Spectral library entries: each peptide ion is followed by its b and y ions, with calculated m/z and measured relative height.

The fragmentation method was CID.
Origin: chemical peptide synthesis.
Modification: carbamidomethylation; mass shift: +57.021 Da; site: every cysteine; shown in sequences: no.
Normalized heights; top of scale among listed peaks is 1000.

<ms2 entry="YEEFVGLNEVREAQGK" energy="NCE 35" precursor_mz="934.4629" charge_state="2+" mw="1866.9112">
<mz_values>1721.813 1664.792 1575.812 1536.733 1465.696 1446.770 1336.653 1299.702 1200.633 1180.552 1143.612 1081.484 1030.528 916.485 861.410 852.931 838.398 832.899 788.410 787.442 768.870 725.314 723.889 688.374 668.830 668.293 650.354 600.820 572.309 569.224 532.273 515.767 458.746 422.156 403.230 332.193 293.113</mz_values>
<intensity_values>40 220 20 180 80 40 90 220 1000 20 140 50 460 310 40 60 50 10 620 240 20 50 340 270 20 60 90 90 10 80 40 10 20 140 40 30 70</intensity_values>
<annotation>"b15+" "b14+" "y14+" "b13+" "b12+" "y13+" "b11+" "y12+" "y11+" "b10+" "y10+" "b9+" "y9+" "y8+" "b15++" "y15++" "b7+" "b14++" "y14++" "y7+" "b13++" "b6+" "y13++" "y6+" "b11++" "b5+" "y12++" "y11++" "y10++" "b4+" "y5+" "y9++" "y8++" "b3+" "y4+" "y3+" "b2+"</annotation>
</ms2>

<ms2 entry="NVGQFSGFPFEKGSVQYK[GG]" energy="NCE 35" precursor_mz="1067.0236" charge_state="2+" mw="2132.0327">
<mz_values>1919.929 1872.891 1734.849 1709.828 1587.780 1581.770 1500.748 1482.701 1443.727 1395.669 1338.648 1296.658 1210.553 1199.605 1081.510 1052.537 1010.002 960.468 936.949 934.442 931.957 923.495 867.928 855.418 837.389 795.400 794.394 791.388 738.378 690.321 651.346 648.833 633.299 552.278 546.267 424.219 399.199</mz_values>
<intensity_values>10 100 90 200 180 240 160 70 110 30 50 1000 50 30 10 60 160 170 30 10 30 230 60 20 160 110 10 10 30 20 50 30 30 60 40 280 20</intensity_values>
<annotation>"y16+" "b17+" "y14+" "b16+" "y13+" "b15+" "y12+" "b14+" "y11+" "b13+" "b12+" "y10+" "b11+" "y9+" "b10+" "y8+" "y17++" "y16++" "b17++" "b9+" "y15++" "y7+" "y14++" "b16++" "b8+" "y6+" "y13++" "b15++" "y5+" "b7+" "y4+" "y10++" "b6+" "y3+" "b5+" "y2+" "b4+"</annotation>
</ms2>

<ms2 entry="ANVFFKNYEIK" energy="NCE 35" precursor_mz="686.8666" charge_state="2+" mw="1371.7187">
<mz_values>1226.620 1113.536 1088.578 984.494 941.509 821.430 794.441 707.388 666.346 651.348 613.814 594.327 579.293 552.303 544.792 471.258 389.239 260.197</mz_values>
<intensity_values>490 390 10 200 10 130 10 290 1000 190 20 30 20 280 230 20 170 360</intensity_values>
<annotation>"b10+" "b9+" "y8+" "b8+" "y7+" "b7+" "y6+" "b6+" "y5+" "y10++" "b10++" "y9++" "b5+" "y4+" "y8++" "y7++" "y3+" "y2+"</annotation>
</ms2>

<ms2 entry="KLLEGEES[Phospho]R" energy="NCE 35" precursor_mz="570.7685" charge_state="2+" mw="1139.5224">
<mz_values>1012.435 966.418 899.351 799.420 786.267 670.377 657.224 600.203 541.334 506.721 484.313 483.713 471.160 450.179 400.213 393.637 355.270 342.117 329.116 300.605 271.171 242.660 242.186 175.119</mz_values>
<intensity_values>780 120 520 470 170 690 840 50 330 1000 900 210 440 110 310 210 510 470 250 100 70 750 290 290</intensity_values>
<annotation>"y8+" "b8+" "y7+" "b7+" "y6+" "b6+" "y5+" "y4+" "b5+" "y8++" "b4+" "b8++" "y3+" "y7++" "b7++" "y6++" "b3+" "y2+" "y5++" "y4++" "b5++" "b4++" "b2+" "y1+"</annotation>
</ms2>

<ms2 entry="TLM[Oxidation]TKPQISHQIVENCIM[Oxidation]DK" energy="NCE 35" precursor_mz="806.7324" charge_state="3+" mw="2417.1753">
<mz_values>1281.662 1265.586 1153.603 1137.528 1136.542 1102.529 1079.029 1029.011 1024.444 1016.544 1005.511 978.487 948.969 929.512 925.375 914.440 868.954 865.914 796.333 747.411 745.342 701.826 697.877 682.290 641.335 633.297 591.317 577.305 569.268 522.259 512.726 508.776 463.222 409.175 408.718 398.670 362.174 344.689</mz_values>
<intensity_values>23 93 116 558 186 349 116 349 628 70 93 140 93 93 302 1000 47 47 233 302 163 140 651 47 698 163 70 116 47 70 47 23 93 116 23 23 70 23</intensity_values>
<annotation>"b11+" "y10+" "b10+" "y9+" "b19++" "y18++" "b18++" "y17++" "y8+" "b9+" "b17++" "y16++" "b16++" "b8+" "y7+" "y15++" "b15++" "y14++" "y6+" "b13++" "y12++" "y11++" "b12++" "y5+" "b11++" "y10++" "b5+" "b10++" "y9++" "y4+" "y8++" "b9++" "b4+" "y3+" "b7++" "y6++" "b3+" "b6++"</annotation>
</ms2>

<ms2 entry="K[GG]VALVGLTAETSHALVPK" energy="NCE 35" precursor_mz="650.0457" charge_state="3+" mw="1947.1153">
<mz_values>1153.621 1096.636 1052.573 981.536 967.594 901.512 896.556 853.496 852.494 803.962 795.509 768.443 751.446 746.910 711.901 682.425 664.414 662.367 633.856 625.403 599.346 577.314 548.822 527.355 526.335 491.272 484.300 456.318 448.782 426.751 413.251 398.258 376.227 343.234 342.214 332.711 244.166</mz_values>
<intensity_values>40 10 60 90 20 20 30 440 530 1000 120 160 90 90 200 40 60 90 50 170 20 90 20 70 130 30 20 30 20 30 90 10 20 90 140 20 260</intensity_values>
<annotation>"y11+" "b10+" "y10+" "y9+" "b9+" "b17++" "b8+" "y17++" "y8+" "y16++" "b7+" "y15++" "y7+" "b14++" "y14++" "b6+" "y6+" "y13++" "y12++" "b5+" "b11++" "y11++" "b10++" "y5+" "b4+" "y9++" "b9++" "y4+" "b8++" "y8++" "b3+" "b7++" "y7++" "y3+" "b2+" "y6++" "y2+"</annotation>
</ms2>

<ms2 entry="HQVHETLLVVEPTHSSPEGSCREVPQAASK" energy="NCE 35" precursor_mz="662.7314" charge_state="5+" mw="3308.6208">
<mz_values>1127.032 1077.498 1058.195 1057.579 1012.976 1011.008 1002.489 964.450 958.510 936.799 913.926 903.773 897.960 893.785 860.103 854.444 845.426 829.441 827.736 822.408 810.928 801.881 784.713 758.365 751.690 742.399 732.342 722.359 718.668 709.838 700.399 693.348 691.875 675.653 645.317 643.349 631.295 616.806 609.620 601.330 598.976 578.827 573.290 569.965 563.934 540.955 534.923 529.293 505.912 502.252 479.759 423.217 415.224 366.675 365.193 316.151 266.125 251.630</mz_values>
<intensity_values>20 30 10 20 110 10 20 30 40 20 50 30 20 150 270 30 300 20 30 990 20 70 810 160 1000 40 40 20 180 20 10 10 10 440 210 120 60 40 160 40 30 100 10 40 20 30 30 310 40 50 440 310 110 220 20 50 20 20</intensity_values>
<annotation>"y21++" "y20++" "y29+++" "b9+" "y19++" "b18++" "b27+++" "y18++" "b8+" "y26+++" "y17++" "b24+++" "b16++" "y25+++" "y24+++" "b15++" "b7+" "y8+" "b22+++" "y23+++" "b14++" "y15++" "y22+++" "y14++" "y21+++" "b13++" "b6+" "b20+++" "y20+++" "y13++" "y7+" "b19+++" "b12++" "y19+++" "y12++" "b11++" "b5+" "y11++" "y17+++" "y6+" "b16+++" "b10++" "y10++" "b15+++" "y16+++" "b14+++" "y15+++" "b9++" "y14+++" "b4+" "b8++" "b7++" "y8++" "b6++" "b3+" "b5++" "b2+" "b4++"</annotation>
</ms2>

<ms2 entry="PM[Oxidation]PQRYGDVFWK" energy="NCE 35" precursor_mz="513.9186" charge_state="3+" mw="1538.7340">
<mz_values>751.377 721.848 697.322 648.330 604.282 599.804 579.329 535.775 530.748 481.213 480.261 457.724 333.192 245.095</mz_values>
<intensity_values>10 110 40 1000 70 10 90 10 40 80 20 20 40 180</intensity_values>
<annotation>"y6+" "y11++" "b11++" "y10++" "b10++" "y9++" "y4+" "y8++" "b9++" "b8++" "y3+" "y7++" "y2+" "b2+"</annotation>
</ms2>

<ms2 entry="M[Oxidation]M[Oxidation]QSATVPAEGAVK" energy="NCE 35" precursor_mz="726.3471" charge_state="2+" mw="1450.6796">
<mz_values>1305.581 1206.513 1157.616 1078.454 1029.557 942.525 871.488 781.322 770.441 682.253 671.372 652.829 581.206 510.169 503.282 423.137 374.240 295.078</mz_values>
<intensity_values>20 10 120 20 210 180 280 170 170 60 1000 10 60 50 10 90 40 80</intensity_values>
<annotation>"b13+" "b12+" "y12+" "b10+" "y11+" "y10+" "y9+" "b7+" "y8+" "b6+" "y7+" "y13++" "b5+" "b4+" "y5+" "b3+" "y4+" "b2+"</annotation>
</ms2>

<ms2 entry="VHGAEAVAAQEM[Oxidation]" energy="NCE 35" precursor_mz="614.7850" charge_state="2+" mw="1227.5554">
<mz_values>1063.517 992.435 935.414 934.474 864.377 806.416 735.378 664.297 565.229 532.262 494.192 423.154 365.193 295.096 237.135</mz_values>
<intensity_values>320 20 220 520 20 530 580 1000 880 730 380 200 10 170 20</intensity_values>
<annotation>"b11+" "y10+" "y9+" "b10+" "y8+" "b9+" "b8+" "y6+" "y5+" "b11++" "y4+" "y3+" "b4+" "y2+" "b2+"</annotation>
</ms2>